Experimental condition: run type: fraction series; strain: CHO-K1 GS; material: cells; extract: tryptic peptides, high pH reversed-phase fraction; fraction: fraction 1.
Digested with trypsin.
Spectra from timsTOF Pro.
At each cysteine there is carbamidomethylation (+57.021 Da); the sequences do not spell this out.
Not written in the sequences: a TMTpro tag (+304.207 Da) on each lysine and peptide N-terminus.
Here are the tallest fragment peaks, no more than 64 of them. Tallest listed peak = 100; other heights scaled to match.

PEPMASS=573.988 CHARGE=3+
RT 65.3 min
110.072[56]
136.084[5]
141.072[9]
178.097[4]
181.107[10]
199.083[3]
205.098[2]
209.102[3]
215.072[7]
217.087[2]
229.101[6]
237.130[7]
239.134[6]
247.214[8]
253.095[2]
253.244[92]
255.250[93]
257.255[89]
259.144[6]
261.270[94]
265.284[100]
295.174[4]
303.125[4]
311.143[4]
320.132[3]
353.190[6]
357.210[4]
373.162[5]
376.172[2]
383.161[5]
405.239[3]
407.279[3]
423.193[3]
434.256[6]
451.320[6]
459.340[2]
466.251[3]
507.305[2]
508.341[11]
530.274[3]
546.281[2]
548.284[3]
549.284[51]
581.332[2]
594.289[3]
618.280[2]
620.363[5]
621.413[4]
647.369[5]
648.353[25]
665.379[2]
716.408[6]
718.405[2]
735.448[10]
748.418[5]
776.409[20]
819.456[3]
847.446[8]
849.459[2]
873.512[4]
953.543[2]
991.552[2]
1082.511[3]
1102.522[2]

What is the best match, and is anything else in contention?
- EDVQAHDLGK - 99%

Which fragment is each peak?
y1 451.32; y2 508.34; y5 873.51; b1 434.26; b2 549.28; b3 648.35; b4 776.41; b5 847.45; b7-NH3 1082.51; a3 620.36; a4 748.42; a5 819.46; imm. H 110.07

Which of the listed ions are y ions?
y1, y2 and y5.

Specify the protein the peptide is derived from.
60 kDa heat shock protein, mitochondrial (HSPD1, P18687), residues 335 to 344 (other genes whose proteins hold it: 2).

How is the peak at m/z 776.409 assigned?
The identity of the m/z 776.409 peak is b4: the first 4 residues (EDVQ), charge 1+.

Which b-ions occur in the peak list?
b1, b2, b3, b4 and b5.